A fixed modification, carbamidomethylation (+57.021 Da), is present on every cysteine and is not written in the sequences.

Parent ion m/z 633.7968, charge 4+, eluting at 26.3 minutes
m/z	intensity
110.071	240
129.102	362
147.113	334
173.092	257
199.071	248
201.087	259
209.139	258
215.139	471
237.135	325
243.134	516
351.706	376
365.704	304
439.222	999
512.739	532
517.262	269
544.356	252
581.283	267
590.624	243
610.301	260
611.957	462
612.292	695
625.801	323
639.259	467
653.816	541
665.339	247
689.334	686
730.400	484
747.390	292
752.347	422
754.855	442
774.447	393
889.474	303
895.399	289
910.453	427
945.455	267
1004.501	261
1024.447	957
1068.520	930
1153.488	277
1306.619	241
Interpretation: HVHVSGLM(ox)M(ox)MASNTDDTEQIRK - very high
Mods: oxidation on M8 and oxidation on M9; Elemental formula: C102H170N32O37S3; Theoretical neutral mass: 2531.1567 Da; Explained intensity: 45%; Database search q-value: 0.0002
Matched peaks: immonium H at 110.07, y1-H2O at 129.10, y1 at 147.11, a2 at 209.14, b2 at 237.14, b7 2+ at 365.70, b8 2+ at 439.22, b9 2+ at 512.74, y4 at 544.36, y10 2+ at 610.30, y11 2+ at 653.82, y12 2+ at 689.33, b7 at 730.40, y13 2+ at 754.86, y6 at 774.45, y7 at 889.47, y8 at 1004.50, y11 at 1306.62

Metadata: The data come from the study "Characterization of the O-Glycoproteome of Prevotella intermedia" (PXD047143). The sample was obtained from Prevotella intermedia ATCC 25611 = DSM 20706. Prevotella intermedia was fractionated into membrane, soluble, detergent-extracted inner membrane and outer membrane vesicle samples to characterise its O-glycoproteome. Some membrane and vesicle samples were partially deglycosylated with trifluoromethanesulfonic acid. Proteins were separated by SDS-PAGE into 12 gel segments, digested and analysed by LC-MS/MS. Sample conditions: strain: ATCC 25611. The peptides result from digestion with trypsin. Acquisition: HCD on Orbitrap Fusion Lumos.